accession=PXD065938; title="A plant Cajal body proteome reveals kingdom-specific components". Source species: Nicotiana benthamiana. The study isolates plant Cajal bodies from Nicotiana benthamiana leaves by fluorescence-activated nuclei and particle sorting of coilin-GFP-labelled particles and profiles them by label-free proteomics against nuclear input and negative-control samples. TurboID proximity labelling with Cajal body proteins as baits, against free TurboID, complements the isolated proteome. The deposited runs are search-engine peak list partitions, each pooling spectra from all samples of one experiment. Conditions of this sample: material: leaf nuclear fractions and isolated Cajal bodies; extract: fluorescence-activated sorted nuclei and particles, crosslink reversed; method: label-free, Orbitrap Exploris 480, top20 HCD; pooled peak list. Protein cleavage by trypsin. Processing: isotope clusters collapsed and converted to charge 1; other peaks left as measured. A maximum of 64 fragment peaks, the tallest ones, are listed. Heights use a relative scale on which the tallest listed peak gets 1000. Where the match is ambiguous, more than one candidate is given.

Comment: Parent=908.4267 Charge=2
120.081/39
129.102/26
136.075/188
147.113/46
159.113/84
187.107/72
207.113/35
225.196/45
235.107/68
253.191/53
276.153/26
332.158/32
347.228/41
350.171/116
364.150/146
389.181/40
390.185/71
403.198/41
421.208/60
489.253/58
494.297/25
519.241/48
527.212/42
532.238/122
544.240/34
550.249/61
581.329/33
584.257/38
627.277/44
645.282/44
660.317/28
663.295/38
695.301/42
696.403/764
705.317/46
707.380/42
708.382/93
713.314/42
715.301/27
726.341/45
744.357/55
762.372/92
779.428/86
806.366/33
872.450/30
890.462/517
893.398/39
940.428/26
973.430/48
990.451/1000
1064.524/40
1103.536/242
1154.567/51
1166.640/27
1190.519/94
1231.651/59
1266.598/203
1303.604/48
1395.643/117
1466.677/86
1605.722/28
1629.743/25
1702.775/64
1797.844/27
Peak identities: 129.10 [y1-H2O], 136.08 [Y immonium], 147.11 [y1], 159.11 [a2], 187.11 [b2], 207.11 [int. YA-CO], 235.11 [int. YA], 276.15 [y2], 332.16 [b3-H2O], 350.17 [b3], 364.15 [int. YAE], 403.20 [b4-H2O], 421.21 [b4], 519.24 [y4], 527.21 [int. YAEY], 532.24 [b5-H2O], 550.25 [b5], 695.30 [b6-H2O], 705.32 [y5], 713.31 [b6], 715.30 [int. PSTWNE], 806.37 [y6], 893.40 [y7], 973.43 [y8-NH3], 990.45 [y8], 1103.54 [y9], 1266.60 [y10], 1395.64 [y11], 1466.68 [y12], 1629.74 [y13]
Ranking:
1. SVYAEYLPSTWNEEK (confidence 0.99)
Modified residues: none | Precursor mass error: +1.4 ppm | Matched intensity: 53% | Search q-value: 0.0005 | Precursor neutral mass: 1814.839 Da